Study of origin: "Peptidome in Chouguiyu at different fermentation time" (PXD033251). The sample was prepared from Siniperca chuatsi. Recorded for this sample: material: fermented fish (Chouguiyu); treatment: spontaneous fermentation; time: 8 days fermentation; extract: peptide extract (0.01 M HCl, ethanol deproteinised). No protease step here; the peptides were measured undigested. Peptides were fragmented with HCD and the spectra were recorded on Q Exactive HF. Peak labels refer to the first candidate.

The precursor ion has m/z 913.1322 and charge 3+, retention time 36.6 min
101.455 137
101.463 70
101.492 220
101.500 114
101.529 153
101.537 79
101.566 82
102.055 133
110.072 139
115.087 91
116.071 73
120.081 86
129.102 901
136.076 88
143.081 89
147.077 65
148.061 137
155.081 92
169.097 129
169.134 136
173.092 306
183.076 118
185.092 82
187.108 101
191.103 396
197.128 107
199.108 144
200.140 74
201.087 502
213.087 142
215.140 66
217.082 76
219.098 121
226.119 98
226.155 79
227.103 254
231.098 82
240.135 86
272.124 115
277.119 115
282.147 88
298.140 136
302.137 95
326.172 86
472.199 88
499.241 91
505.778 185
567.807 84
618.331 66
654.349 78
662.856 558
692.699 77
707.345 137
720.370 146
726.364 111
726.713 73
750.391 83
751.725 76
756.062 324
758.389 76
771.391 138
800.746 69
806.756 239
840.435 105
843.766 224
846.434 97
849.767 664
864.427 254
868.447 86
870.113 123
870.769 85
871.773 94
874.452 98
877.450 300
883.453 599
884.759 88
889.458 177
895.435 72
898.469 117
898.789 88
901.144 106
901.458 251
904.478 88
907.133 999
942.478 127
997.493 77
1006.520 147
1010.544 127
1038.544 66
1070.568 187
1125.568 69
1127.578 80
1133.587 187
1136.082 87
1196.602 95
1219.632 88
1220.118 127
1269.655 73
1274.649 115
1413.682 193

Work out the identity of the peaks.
[(191.103, "y2+"), (1010.544, "y8+"), (505.778, "y8++"), (1125.568, "y9+"), (1196.602, "y10+"), (662.856, "y11++"), (720.370, "y12++"), (898.469, "y15++"), (1133.587, "y18++"), (1219.632, "y20++"), (846.434, "y21+++"), (870.113, "y22+++"), (201.087, "b2+"), (472.199, "b5+"), (942.478, "b8+"), (1413.682, "b12+"), (707.345, "b12++"), (771.391, "b13++"), (864.427, "b15++"), (1006.520, "b17++"), (1070.568, "b18++"), (1136.082, "b19++"), (302.137, "y3-H2O+"), (654.349, "y11-NH3++"), (889.458, "y15-H2O++"), (183.076, "b2-H2O+"), (282.147, "b3-H2O+"), (1127.578, "b19-NH3++"), (102.055, "a1+"), (173.092, "a2+"), (907.133, "precursor-H2O+++"), (272.124, "int. VGD"), (120.081, "immonium F")]

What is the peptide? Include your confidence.
#1 EAVGDWRKNIEDKADRKKMFETA 0.99